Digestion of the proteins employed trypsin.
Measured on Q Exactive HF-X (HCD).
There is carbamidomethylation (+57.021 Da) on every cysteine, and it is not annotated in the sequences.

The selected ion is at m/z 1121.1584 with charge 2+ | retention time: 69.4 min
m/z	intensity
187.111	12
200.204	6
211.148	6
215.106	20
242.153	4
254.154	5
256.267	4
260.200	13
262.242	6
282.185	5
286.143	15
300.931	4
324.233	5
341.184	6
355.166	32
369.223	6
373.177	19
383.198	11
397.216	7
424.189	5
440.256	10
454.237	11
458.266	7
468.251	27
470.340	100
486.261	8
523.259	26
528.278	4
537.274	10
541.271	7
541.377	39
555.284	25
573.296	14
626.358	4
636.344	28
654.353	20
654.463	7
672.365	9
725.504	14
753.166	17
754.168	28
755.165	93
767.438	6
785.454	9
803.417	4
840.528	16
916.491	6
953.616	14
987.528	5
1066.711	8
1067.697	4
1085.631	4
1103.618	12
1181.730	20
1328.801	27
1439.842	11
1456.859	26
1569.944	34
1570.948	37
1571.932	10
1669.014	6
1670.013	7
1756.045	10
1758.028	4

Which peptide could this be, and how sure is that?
{"DVASLSVIQFDILDALAPLLK": 0.99}

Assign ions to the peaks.
187.111 a2+
211.148 int PL
215.106 b2+
242.153 int IQ
260.200 y2+
282.185 int LAP
286.143 b3+
324.233 int PLL
355.166 b4-H2O+
373.177 b4+
458.266 a5+
468.251 b5-H2O+
470.340 y4+
486.261 b5+
541.377 y5+
555.284 b6-H2O+
573.296 b6+
654.353 b7-H2O+
654.463 y6+
672.365 b7+
725.504 y7+
767.438 b8-H2O+
785.454 b8+
840.528 y8+
953.616 y9+
1181.730 y11+
1328.801 y12+
1439.842 y13-NH3+
1456.859 y13+
1569.944 y14+
1570.948 y14+ iso1
1669.014 y15+
1670.013 y15+ iso1
1756.045 y16+